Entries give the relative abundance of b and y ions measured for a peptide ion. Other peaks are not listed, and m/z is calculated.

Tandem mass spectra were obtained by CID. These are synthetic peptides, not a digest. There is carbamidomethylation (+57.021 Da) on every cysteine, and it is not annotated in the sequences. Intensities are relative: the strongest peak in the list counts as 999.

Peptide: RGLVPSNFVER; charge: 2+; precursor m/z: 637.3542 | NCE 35
327.2139 77 b_3
426.2823 423 b_4
436.2429 154 b_8^2
550.2984 77 y_4
610.3671 77 b_6
724.4100 346 b_7
848.4261 807 y_7
871.4785 384 b_8
947.4945 115 y_8
970.5469 384 b_9
1060.5786 192 y_9
1099.5895 999 b_10
1117.6000 615 y_10

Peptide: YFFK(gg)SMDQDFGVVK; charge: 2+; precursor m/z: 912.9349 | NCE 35
311.1390 80 b_2
345.2496 20 y_3
402.2711 100 y_4
458.2074 50 b_3
549.3395 330 y_5
664.3665 130 y_6
684.3348 240 y_11^2
700.3453 280 b_4
740.8137 20 b_11^2
757.8690 420 y_12^2
787.3774 90 b_5
790.3480 20 b_12^2
792.4250 280 y_7
831.4033 50 y_13^2
918.4178 20 b_6
1033.4448 150 b_7
1038.4924 300 y_9
1125.5245 999 y_10
1161.5033 50 b_8
1276.5303 140 b_9
1367.6624 130 y_11
1423.5988 60 b_10
1480.6201 20 b_11
1514.7308 40 y_12
1579.6886 100 b_12
1678.7570 60 b_13

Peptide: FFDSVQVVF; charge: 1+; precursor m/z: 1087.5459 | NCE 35
410.1711 70 b_3
492.2816 70 y_4
497.2031 10 b_4
596.2715 60 b_5
678.3821 10 y_6
724.3301 140 b_6
793.4091 20 y_7
823.3985 879 b_7
922.4669 999 b_8